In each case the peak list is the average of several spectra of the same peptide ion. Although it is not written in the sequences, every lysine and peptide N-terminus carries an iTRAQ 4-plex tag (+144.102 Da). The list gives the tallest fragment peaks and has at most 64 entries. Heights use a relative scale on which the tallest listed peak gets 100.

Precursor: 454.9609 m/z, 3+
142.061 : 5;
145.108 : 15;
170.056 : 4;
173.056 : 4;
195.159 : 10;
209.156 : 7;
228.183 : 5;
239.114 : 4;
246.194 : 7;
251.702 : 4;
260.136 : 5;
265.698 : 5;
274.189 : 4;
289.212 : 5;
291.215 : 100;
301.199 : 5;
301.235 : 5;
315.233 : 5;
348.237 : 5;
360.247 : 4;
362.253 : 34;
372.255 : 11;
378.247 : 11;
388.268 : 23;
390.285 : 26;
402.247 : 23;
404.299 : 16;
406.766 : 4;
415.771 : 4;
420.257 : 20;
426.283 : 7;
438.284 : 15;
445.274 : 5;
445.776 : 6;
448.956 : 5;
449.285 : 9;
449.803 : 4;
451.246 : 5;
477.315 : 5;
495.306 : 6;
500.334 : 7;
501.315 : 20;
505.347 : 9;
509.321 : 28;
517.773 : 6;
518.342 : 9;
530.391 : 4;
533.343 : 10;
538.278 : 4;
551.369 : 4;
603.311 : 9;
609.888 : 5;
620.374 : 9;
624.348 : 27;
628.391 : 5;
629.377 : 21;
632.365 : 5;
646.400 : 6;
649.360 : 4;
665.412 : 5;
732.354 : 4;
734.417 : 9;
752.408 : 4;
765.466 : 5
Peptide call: KIVNSLEK
ID confidence: secure, 99%
Other possibilities: none
PTMs: only the fixed ones
Chemical formula: C53[13C]9H111N14[15N]3O16
Explained intensity: 37%
Stretches of unproven order: none
Annotated peaks:
142.061 : 5 (?);
145.108 : 15 (cleaved tag);
170.056 : 4 (?);
173.056 : 4 (?);
195.159 : 10 (?);
209.156 : 7 (b1^2);
228.183 : 5 (?);
239.114 : 4 (?);
246.194 : 7 (?);
251.702 : 4 (?);
260.136 : 5 (?);
265.698 : 5 (b2^2);
274.189 : 4 (y1-NH3);
289.212 : 5 (?);
291.215 : 100 (y1);
301.199 : 5 (?);
301.235 : 5 (?);
315.233 : 5 (b3^2);
348.237 : 5 (?);
360.247 : 4 (?);
362.253 : 34 (?);
372.255 : 11 (b4^2);
378.247 : 11 (?);
388.268 : 23 (?);
390.285 : 26 (?);
402.247 : 23 (y2-H2O);
404.299 : 16 (?);
406.766 : 4 (b5-H2O^2);
415.771 : 4 (b5^2);
420.257 : 20 (y2);
426.283 : 7 (?);
438.284 : 15 (?);
445.274 : 5 (?);
445.776 : 6 (?);
448.956 : 5 (precursor-H2O^3);
449.285 : 9 (precursor-NH3^3);
449.803 : 4 (?);
451.246 : 5 (?);
477.315 : 5 (?);
495.306 : 6 (?);
500.334 : 7 (?);
501.315 : 20 (?);
505.347 : 9 (?);
509.321 : 28 (?);
517.773 : 6 (?);
518.342 : 9 (?);
530.391 : 4 (b2);
533.343 : 10 (y3);
538.278 : 4 (?);
551.369 : 4 (?);
603.311 : 9 (?);
609.888 : 5 (?);
620.374 : 9 (y4);
624.348 : 27 (?);
628.391 : 5 (?);
629.377 : 21 (?);
632.365 : 5 (?);
646.400 : 6 (?);
649.360 : 4 (?);
665.412 : 5 (?);
732.354 : 4 (?);
734.417 : 9 (y5);
752.408 : 4 (?);
765.466 : 5 (?)

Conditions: Organism: Plasmodium falciparum. Fragment ions were generated by HCD.